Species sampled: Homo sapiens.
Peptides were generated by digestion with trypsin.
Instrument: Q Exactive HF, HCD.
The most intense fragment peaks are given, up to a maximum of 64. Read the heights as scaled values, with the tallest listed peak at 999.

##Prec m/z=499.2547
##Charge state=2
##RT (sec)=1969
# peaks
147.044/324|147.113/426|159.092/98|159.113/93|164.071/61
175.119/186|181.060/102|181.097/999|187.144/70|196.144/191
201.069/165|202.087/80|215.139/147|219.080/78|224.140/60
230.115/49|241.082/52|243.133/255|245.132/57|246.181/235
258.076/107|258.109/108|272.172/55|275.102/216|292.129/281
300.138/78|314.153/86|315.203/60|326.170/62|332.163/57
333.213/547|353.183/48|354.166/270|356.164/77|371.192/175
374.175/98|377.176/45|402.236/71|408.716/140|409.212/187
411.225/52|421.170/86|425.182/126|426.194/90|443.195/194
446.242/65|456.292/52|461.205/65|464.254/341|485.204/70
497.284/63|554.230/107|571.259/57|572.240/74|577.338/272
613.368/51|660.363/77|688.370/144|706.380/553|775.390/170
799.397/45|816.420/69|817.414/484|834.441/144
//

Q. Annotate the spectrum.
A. 147.113 is y1+ | 201.069 is internal-MS-H2O | 215.139 is internal-EL-CO | 219.080 is internal-MS | 230.115 is internal-QE-CO | 243.133 is internal-EL | 245.132 is internal-LM | 246.181 is y2+ | 258.109 is internal-QE | 275.102 is b2-NH3+ | 292.129 is b2+ | 314.153 is internal-LMS-H2O | 315.203 is y3-H2O+ | 332.163 is internal-LMS | 333.213 is y3+ | 353.183 is internal-QEL-H2O | 356.164 is internal-ELM-H2O | 371.192 is internal-QEL | 374.175 is internal-ELM | 408.716 is y7-H2O++ | 409.212 is y7-NH3++ | 421.170 is b3+ | 446.242 is y4-H2O+ | 461.205 is internal-ELMS | 464.254 is y4+ | 577.338 is y5+ | 688.370 is y6-H2O+ | 706.380 is y6+ | 817.414 is y7-NH3+ | 834.441 is y7+

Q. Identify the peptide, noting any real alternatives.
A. YQELMSVK (0.99)

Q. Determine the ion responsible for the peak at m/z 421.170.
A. Assignment for m/z 421.170: b3+, i.e. the first 3 residues (YQE), charge 1+.

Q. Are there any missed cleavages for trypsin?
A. It has none.

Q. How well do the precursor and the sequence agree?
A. Calculated m/z: 499.2548; error: -0.2 ppm.